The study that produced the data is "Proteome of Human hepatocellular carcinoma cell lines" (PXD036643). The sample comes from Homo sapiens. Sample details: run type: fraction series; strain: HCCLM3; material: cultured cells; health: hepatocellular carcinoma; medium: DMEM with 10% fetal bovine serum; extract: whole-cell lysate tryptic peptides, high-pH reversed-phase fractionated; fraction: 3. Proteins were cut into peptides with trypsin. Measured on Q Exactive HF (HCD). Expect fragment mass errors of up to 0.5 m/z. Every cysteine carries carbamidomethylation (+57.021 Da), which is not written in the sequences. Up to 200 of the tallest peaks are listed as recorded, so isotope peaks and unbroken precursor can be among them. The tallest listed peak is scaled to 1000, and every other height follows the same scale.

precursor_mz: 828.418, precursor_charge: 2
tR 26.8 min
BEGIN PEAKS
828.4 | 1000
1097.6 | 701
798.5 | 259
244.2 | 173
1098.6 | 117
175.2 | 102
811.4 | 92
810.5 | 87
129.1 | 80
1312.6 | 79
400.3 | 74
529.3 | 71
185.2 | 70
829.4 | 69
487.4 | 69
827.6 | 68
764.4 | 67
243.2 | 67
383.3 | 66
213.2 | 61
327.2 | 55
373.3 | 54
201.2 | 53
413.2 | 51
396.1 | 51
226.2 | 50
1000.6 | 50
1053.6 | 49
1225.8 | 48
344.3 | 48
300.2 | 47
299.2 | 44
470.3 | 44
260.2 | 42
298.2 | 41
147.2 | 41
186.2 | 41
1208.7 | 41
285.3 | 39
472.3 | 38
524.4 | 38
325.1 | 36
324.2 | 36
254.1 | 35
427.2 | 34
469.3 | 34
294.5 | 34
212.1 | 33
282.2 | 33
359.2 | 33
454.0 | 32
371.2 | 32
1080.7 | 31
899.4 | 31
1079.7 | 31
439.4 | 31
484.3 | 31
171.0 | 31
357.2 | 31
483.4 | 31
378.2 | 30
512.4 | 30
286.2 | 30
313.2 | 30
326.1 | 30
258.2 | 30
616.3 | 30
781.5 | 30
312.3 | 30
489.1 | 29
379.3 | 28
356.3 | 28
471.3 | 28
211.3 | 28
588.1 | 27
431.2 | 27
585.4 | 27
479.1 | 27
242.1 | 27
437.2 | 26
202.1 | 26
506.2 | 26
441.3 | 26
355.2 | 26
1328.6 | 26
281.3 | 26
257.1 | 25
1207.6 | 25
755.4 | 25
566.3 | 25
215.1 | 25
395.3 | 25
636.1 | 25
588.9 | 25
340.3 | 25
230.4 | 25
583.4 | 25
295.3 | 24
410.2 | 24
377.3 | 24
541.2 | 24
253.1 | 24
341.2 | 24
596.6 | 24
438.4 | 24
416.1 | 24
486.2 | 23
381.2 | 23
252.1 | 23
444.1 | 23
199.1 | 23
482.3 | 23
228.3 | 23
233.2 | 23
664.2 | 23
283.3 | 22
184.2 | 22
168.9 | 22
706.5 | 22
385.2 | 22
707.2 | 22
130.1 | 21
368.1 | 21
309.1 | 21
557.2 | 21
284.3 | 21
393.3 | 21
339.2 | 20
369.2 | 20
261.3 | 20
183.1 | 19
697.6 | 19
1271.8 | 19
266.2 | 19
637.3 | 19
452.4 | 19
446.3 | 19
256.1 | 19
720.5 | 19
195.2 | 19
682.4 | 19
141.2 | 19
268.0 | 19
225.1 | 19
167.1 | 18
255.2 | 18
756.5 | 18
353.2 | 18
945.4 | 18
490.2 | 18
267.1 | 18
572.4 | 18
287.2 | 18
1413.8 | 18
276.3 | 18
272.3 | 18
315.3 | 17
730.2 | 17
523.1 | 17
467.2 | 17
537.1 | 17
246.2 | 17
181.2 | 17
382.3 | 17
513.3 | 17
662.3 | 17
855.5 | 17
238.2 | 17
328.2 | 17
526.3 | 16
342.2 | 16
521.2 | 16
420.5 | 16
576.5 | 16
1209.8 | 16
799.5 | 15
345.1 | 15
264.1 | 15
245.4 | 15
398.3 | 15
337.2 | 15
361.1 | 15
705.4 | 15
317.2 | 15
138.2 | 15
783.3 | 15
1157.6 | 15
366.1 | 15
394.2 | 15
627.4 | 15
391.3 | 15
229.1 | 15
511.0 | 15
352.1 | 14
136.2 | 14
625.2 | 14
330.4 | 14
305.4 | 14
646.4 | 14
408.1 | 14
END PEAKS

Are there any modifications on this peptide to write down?
No.

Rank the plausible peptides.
{"GGQTSQPTTPLTSPQR": "almost certain, 99%"}

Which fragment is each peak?
175.2	y1
225.1	b3-H2O
226.2	b3-NH3
243.2	b3
327.2	b4-NH3
383.3	y3-NH3
400.3	y3
413.2	b5-H2O
431.2	b5
487.4	y4
798.5	y7
799.5	y7 iso1
1097.6	y10
1098.6	y10 iso1
1312.6	y12
1413.8	y13

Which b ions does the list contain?
b3 and b5.